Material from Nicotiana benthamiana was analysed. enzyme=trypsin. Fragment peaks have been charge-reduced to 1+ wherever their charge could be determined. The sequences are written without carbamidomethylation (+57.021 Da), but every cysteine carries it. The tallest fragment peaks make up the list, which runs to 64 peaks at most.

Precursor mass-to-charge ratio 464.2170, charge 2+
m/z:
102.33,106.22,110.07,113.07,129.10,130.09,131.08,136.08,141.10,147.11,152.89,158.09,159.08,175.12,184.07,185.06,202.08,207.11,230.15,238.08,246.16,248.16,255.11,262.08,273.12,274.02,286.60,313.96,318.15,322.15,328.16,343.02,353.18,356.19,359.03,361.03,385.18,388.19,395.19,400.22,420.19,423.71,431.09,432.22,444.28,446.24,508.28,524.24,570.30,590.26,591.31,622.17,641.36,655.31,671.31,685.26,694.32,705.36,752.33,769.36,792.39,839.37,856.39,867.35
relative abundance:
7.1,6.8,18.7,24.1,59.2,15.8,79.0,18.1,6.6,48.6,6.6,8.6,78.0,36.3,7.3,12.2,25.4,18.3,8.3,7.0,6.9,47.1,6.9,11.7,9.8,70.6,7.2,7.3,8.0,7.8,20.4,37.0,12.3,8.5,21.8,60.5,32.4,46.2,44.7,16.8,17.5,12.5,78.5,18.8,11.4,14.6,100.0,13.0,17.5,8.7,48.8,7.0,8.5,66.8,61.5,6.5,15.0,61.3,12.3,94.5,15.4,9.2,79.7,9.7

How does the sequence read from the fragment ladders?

Given a precursor m/z of 464.2170 and a charge of 2+, the neutral mass equals 926.419 Da.

y-ion ladder, read starting at the C-terminus, from H2O plus a proton (19.018):
y1 147.11: +128.09 = K
y2 248.16: +101.05 = T
y3 395.19: +147.03 = M(+15.99)
y4 508.28: +113.09 = L/I
y5 655.31: +147.03 = M(+15.99)
y6 769.36: +114.05 = N
y7 856.39: +87.03 = S
Whole peptide (MH+) minus the last y ion: 71.04 = A

Beginning at a proton (1.007), read the b ions from the N-terminus:
b2 159.08: +158.07 = perhaps A + S, or G + T (order unknown)
b3 273.12: +114.04 = N

Spectrum assigned to ASNM[Oxidation]LM[Oxidation]TK (calc. 926.420 Da). Note that the steps do not separate L from I.

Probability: 0.99
Ion assignments:
129.10,y1-H2O
130.09,y1-NH3
131.08,a2
147.11,y1
159.08,b2
184.07,int SN-H2O
202.08,int SN
230.15,y2-H2O
248.16,y2
255.11,b3-H2O
262.08,int NM[Oxidation]
273.12,b3
328.16,y5++
353.18,y6-CH4SO++
385.18,y6++
395.19,y3
420.19,y7-NH3++
432.22,prec-CH4SO++
444.28,y4-CH4SO
508.28,y4
591.31,y5-CH4SO
655.31,y5
705.36,y6-CH4SO
752.33,y6-NH3
769.36,y6
792.39,y7-CH4SO
839.37,y7-NH3
856.39,y7